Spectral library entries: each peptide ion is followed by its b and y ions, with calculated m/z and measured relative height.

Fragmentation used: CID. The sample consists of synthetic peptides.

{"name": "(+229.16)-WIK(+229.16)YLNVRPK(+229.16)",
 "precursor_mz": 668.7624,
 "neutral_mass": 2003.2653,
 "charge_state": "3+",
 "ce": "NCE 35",
 "ms2": {"1375.850": [5, "b7"],"1276.782": [8, "b6"],"1162.739": [6, "b5"],"1118.688": [13, "y7"],"1049.655": [5, "b4"],"955.625": [8, "y6"],"886.591": [12, "b3"],"842.541": [18, "y5"],"815.006": [17, "b9^2"],"795.019": [100, "y9^2"],"766.479": [79, "b8^2"],"738.477": [44, "y8^2"],"728.498": [9, "y4"],"688.429": [41, "b7^2"],"638.895": [43, "b6^2"],"629.430": [23, "y3"],"581.873": [61, "b5^2"],"559.848": [29, "y7^2"],"529.334": [24, "b2"],"525.331": [61, "b4^2"],"478.316": [11, "y6^2"],"473.328": [87, "y2"],"443.799": [16, "b3^2"],"421.774": [3, "y5^2"],"416.250": [43, "b1"],"376.276": [25, "y1"],"364.753": [10, "y4^2"],"315.218": [4, "y3^2"]}}

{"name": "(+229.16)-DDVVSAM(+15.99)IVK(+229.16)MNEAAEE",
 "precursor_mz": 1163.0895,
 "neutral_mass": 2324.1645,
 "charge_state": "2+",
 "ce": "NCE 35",
 "ms2": {"1865.955": [9, "y15"],"1766.887": [9, "y14"],"1667.818": [9, "y13"],"1580.786": [5, "y12"],"1532.876": [5, "b10"],"1509.749": [9, "y11"],"1362.714": [9, "y10"],"1249.630": [18, "y9"],"1175.618": [5, "b9"],"1150.561": [9, "y8"],"1089.563": [100, "b16^2"],"1076.550": [23, "b8"],"1025.042": [68, "b15^2"],"990.995": [14, "y16^2"],"989.523": [45, "b14^2"],"963.465": [18, "b7"],"954.005": [45, "b13^2"],"933.481": [14, "y15^2"],"889.483": [14, "b12^2"],"832.462": [23, "b11^2"],"816.430": [18, "b6"],"793.303": [9, "y7"],"790.897": [9, "y12^2"],"766.942": [14, "b10^2"],"755.378": [9, "y11^2"],"745.393": [14, "b5"],"658.361": [27, "b4"],"559.292": [23, "b3"],"460.224": [32, "b2"],"345.197": [18, "b1"]}}

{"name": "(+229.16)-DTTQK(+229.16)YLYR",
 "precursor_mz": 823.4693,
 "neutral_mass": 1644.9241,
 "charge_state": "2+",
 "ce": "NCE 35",
 "ms2": {"1471.820": [9, "b8"],"1308.756": [4, "b7"],"1301.741": [9, "y8"],"1200.694": [4, "y7"],"1195.672": [3, "b6"],"1099.646": [3, "y6"],"1032.609": [3, "b5"],"971.588": [3, "y5"],"736.414": [17, "b8^2"],"675.351": [2, "b4"],"654.882": [17, "b7^2"],"651.374": [100, "y8^2"],"614.330": [5, "y4"],"600.851": [2, "y7^2"],"598.340": [8, "b6^2"],"550.327": [1, "y6^2"],"547.292": [2, "b3"],"516.808": [4, "b5^2"],"486.297": [1, "y5^2"],"451.266": [1, "y3"],"446.245": [1, "b2"],"345.197": [6, "b1"],"338.182": [1, "y2"]}}

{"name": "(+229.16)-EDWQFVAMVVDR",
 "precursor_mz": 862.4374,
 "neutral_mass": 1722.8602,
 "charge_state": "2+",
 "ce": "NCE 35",
 "ms2": {"1549.756": [41, "b11"],"1434.729": [7, "b10"],"1365.662": [20, "y11"],"1335.661": [16, "b9"],"1250.635": [100, "y10"],"1236.592": [23, "b8"],"1105.552": [32, "b7"],"1064.556": [16, "y9"],"1034.514": [32, "b6"],"936.497": [36, "y8"],"935.446": [41, "b5"],"789.429": [30, "y7"],"788.378": [39, "b4"],"690.360": [23, "y6"],"683.335": [3, "y11^2"],"660.319": [18, "b3"],"619.323": [11, "y5"],"488.283": [4, "y4"],"474.240": [84, "b2"],"468.752": [9, "y8^2"],"395.218": [3, "y7^2"],"389.214": [4, "y3"],"359.213": [15, "b1"]}}

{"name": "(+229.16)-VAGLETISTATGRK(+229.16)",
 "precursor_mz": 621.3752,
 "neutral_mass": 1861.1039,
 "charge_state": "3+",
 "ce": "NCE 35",
 "ms2": {"1172.672": [2, "b10"],"1163.695": [2, "y9"],"1062.647": [3, "y8"],"1000.588": [3, "b8"],"949.563": [11, "y7"],"913.556": [5, "b7"],"862.531": [5, "y6"],"800.472": [22, "b6"],"767.444": [100, "y13^2"],"761.483": [5, "y5"],"743.925": [19, "b13^2"],"731.925": [32, "y12^2"],"703.414": [11, "y11^2"],"699.424": [22, "b5"],"690.446": [5, "y4"],"646.872": [6, "y10^2"],"589.398": [5, "y3"],"582.351": [40, "y9^2"],"570.381": [11, "b4"],"532.377": [3, "y2"],"531.827": [2, "y8^2"],"475.285": [6, "y7^2"],"457.297": [13, "b3"],"431.769": [3, "y6^2"],"400.276": [13, "b2"],"381.245": [2, "y5^2"],"376.276": [16, "y1"],"345.727": [3, "y4^2"],"329.239": [14, "b1"]}}

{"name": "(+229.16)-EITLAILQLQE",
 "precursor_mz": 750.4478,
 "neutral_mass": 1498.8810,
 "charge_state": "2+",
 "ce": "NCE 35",
 "ms2": {"1224.776": [35, "b9"],"1111.692": [35, "b8"],"1028.599": [4, "y9"],"983.634": [37, "b7"],"927.551": [3, "y8"],"870.550": [100, "b6"],"814.467": [9, "y7"],"757.466": [20, "b5"],"686.429": [16, "b4"],"630.346": [59, "y5"],"573.345": [5, "b3"],"517.262": [17, "y4"],"472.297": [11, "b2"],"389.203": [16, "y3"],"359.213": [1, "b1"],"276.119": [9, "y2"]}}

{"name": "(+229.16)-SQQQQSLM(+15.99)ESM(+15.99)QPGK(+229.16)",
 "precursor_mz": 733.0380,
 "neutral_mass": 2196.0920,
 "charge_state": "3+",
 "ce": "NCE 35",
 "ms2": {"1539.698": [2, "b11"],"1392.663": [4, "b10"],"1305.631": [9, "b9"],"1176.588": [9, "b8"],"1168.554": [1, "y8"],"1029.553": [21, "b7"],"1021.519": [3, "y7"],"916.469": [7, "b6"],"892.476": [5, "y6"],"829.437": [17, "b5"],"805.444": [7, "y5"],"748.868": [1, "y11^2"],"701.378": [11, "b4"],"684.839": [7, "y10^2"],"658.409": [14, "y4"],"641.323": [9, "y9^2"],"584.781": [5, "y8^2"],"573.319": [10, "b3"],"530.350": [100, "y3"],"511.263": [2, "y7^2"],"446.742": [3, "y6^2"],"445.261": [2, "b2"],"433.297": [6, "y2"],"403.226": [3, "y5^2"],"376.276": [7, "y1"],"329.708": [1, "y4^2"],"265.679": [2, "y3^2"]}}

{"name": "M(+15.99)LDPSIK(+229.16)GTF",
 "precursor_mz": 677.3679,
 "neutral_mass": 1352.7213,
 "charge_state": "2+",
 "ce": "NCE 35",
 "ms2": {"1093.609": [12, "y8"],"1087.602": [1, "b8"],"1030.580": [3, "b7"],"978.582": [48, "y7"],"881.529": [1, "y6"],"794.497": [4, "y5"],"681.413": [6, "y4"],"603.850": [30, "y9^2"],"594.828": [100, "b9^2"],"560.238": [4, "b5"],"547.308": [7, "y8^2"],"544.305": [26, "b8^2"],"515.794": [22, "b7^2"],"489.795": [17, "y7^2"],"473.206": [4, "b4"],"376.154": [19, "b3"],"261.127": [10, "b2"]}}